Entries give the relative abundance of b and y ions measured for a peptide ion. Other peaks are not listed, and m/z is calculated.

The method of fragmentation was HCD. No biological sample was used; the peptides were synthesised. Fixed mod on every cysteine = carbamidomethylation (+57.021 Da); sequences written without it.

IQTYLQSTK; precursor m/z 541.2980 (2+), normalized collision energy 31
147.113 25 y1
242.150 56 b2
248.160 6 y2
335.193 21 y3
343.198 8 b3
370.203 4 y6²⁺
420.727 1 y7²⁺
463.251 20 y4
484.756 1 y8²⁺
506.261 4 b4
576.335 23 y5
739.398 24 y6
840.446 100 y7
935.483 1 b8
968.505 15 y8

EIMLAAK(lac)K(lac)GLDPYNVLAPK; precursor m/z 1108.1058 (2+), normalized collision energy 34
147.113 14 y1
243.134 69 b2
244.166 100 y2
315.203 41 y3
374.174 52 b3
428.287 27 y4
487.258 18 b4
527.355 8 y5
558.296 16 b5
600.339 3 b10²⁺
629.333 13 b6
641.398 9 y6
829.449 17 b7
829.462 17 y14²⁺
901.514 99 y8
1016.541 28 y9
1029.565 6 b8
1186.647 68 y11
1386.763 33 y12
1586.879 14 y13
1657.916 10 y14
1728.953 10 y15

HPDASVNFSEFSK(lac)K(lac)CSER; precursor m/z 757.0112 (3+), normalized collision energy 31
175.119 83 y1
235.119 50 b2
304.162 30 y2
350.146 13 b3
361.167 17 b7²⁺
391.194 57 y3
421.183 14 b4
434.701 15 b8²⁺
478.217 5 b9²⁺
508.215 14 b5
607.283 35 b6
721.326 100 b7
751.340 4 y5
774.854 7 y11²⁺
868.395 23 b8
924.925 1 y14²⁺
951.456 6 y6
955.427 2 b9
1084.469 54 b10
1231.538 6 b11
1318.570 8 b12
1401.631 3 y10
1518.686 8 b13

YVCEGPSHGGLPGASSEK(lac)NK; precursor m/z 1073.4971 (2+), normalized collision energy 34
147.113 8 y1
261.156 34 y2
263.139 9 b2
461.272 34 y3
590.314 12 y4
677.341 20 y13²⁺
677.346 20 y5
764.378 17 y6
769.384 4 y15²⁺
797.895 14 y16²⁺
835.416 6 y7
892.437 6 y8
987.399 14 b9
989.490 100 y9
1044.420 9 b10
1102.574 8 y10
1216.617 34 y12
1353.676 9 y13
1537.760 6 y15
1594.782 8 y16

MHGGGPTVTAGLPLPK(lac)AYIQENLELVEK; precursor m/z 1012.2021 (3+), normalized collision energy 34
147.113 25 y1
269.107 12 b2
276.155 27 y2
326.128 4 b3
369.174 5 b8²⁺
375.224 20 y3
419.697 6 b9²⁺
440.171 8 b5
455.216 5 b10²⁺
483.727 9 b11²⁺
488.308 27 y4
540.269 5 b12²⁺
588.795 9 b13²⁺
617.350 20 y5
638.271 14 b7
730.435 10 y6
737.340 39 b8
838.388 7 b9
844.477 21 y7
873.470 35 y14²⁺
909.425 20 b10
966.446 81 b11
973.520 22 y8
1079.530 100 b12
1101.579 47 y9
1176.583 13 b13
1214.663 36 y10
1289.667 59 b14
1377.726 42 y11
1448.763 37 y12
1648.879 6 y13
1657.873 6 b17
1745.932 29 y14

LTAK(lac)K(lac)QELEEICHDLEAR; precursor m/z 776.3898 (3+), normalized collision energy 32
175.119 100 y1
215.139 41 b2
246.156 75 y2
286.176 2 b3
370.688 5 y6²⁺
375.199 13 y3
486.292 9 b4
488.283 16 y4
571.767 9 y9²⁺
603.310 25 y5
686.408 10 b5
692.830 10 y11²⁺
740.369 21 y6
814.467 33 b6
921.439 4 y14²⁺
943.509 57 b7
1057.015 2 y16²⁺
1077.025 8 b17²⁺

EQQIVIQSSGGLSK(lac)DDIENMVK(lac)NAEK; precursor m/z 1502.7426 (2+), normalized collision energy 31
147.113 4 y1
258.108 8 b2
276.155 10 y2
347.193 18 y3
386.167 73 b3
461.235 28 y4
499.251 44 b4
598.320 28 b5
661.352 100 y5
711.404 41 b6
760.420 40 y6
839.462 24 b7
891.460 5 y7
1005.503 18 y8
1127.569 6 b11
1134.546 27 y9
1147.544 13 y20²⁺
1240.653 5 b12
1247.630 16 y10
1362.657 7 y11
1477.684 4 y12
1764.832 16 y14

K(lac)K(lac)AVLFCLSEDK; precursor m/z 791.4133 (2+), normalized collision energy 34
147.113 29 y1
262.140 25 y2
391.182 8 y3
401.239 82 b2
449.702 21 y7²⁺
472.277 100 b3
478.214 53 y4
571.345 26 b4
591.298 33 y5
684.429 9 b5

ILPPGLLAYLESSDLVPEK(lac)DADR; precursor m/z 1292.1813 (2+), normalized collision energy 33
175.119 26 y1
227.175 8 b2
290.146 2 y2
324.228 2 b3
361.183 24 y3
476.210 5 y4
478.302 32 b5
591.386 6 b6
676.326 12 y5
704.471 3 b7
775.508 4 b8
805.369 3 y6
902.421 98 y7
938.571 6 b9
1001.490 15 y8
1051.655 2 b10
1114.574 23 y9
1130.571 3 y20²⁺
1147.612 2 b21²⁺
1179.097 100 y21²⁺
1229.601 8 y10
1316.633 13 y11
1403.665 23 y12
1532.708 23 y13
1645.792 20 y14
1808.855 17 y15
1879.892 13 y16
1992.976 6 y17